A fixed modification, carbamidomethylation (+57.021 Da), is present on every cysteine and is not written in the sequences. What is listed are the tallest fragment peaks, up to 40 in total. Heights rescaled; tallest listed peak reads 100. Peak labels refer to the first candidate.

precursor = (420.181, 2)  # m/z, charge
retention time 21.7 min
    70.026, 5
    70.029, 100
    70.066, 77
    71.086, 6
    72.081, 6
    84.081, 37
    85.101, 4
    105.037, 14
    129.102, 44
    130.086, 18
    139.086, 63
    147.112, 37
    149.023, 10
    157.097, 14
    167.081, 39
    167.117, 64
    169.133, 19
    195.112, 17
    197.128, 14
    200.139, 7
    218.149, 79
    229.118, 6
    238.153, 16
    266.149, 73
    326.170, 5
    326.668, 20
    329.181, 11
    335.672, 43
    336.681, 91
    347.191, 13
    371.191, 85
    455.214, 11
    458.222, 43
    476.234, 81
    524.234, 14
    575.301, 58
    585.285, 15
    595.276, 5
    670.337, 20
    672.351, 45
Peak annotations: 147.112 -> y1, 218.149 -> y2, 347.191 -> y3, 476.234 -> y4, 575.301 -> y5, 672.351 -> y6, 336.681 -> y6++, 129.102 -> y1-H2O, 130.086 -> y1-NH3, 200.139 -> y2-H2O, 329.181 -> y3-H2O, 458.222 -> y4-H2O, 167.081 -> b2-H3PO4, 266.149 -> b3-H3PO4, 524.234 -> b5-H3PO4, 595.276 -> b6-H3PO4, 371.191 -> precursor-H3PO4++, 169.133 -> internal PV-CO, 197.128 -> internal PV, 229.118 -> internal VE, 326.170 -> internal PVE, 455.214 -> internal PVEE, 70.066 -> imm P, 72.081 -> imm V, 84.081 -> imm K-NH3
Possible sequences:
  S[Phospho]PVEEAK (prob. 0.99)
Modifications: phosphorylation on S1
Monoisotopic mass: 838.3474 Da
Observed mass: 838.347 Da
Order not fixed by the main ion series: none

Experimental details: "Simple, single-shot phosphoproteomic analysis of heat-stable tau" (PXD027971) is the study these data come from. The study's record names Macaca mulatta and Rattus norvegicus. Sample conditions: material: dorsolateral prefrontal cortex; time: 19.5 years of age; age group: aged, low tau phosphorylation; extract: heat-stable fraction, TiO2 phosphopeptide enrichment. Digestion of the proteins employed trypsin. MS/MS acquired on Q Exactive.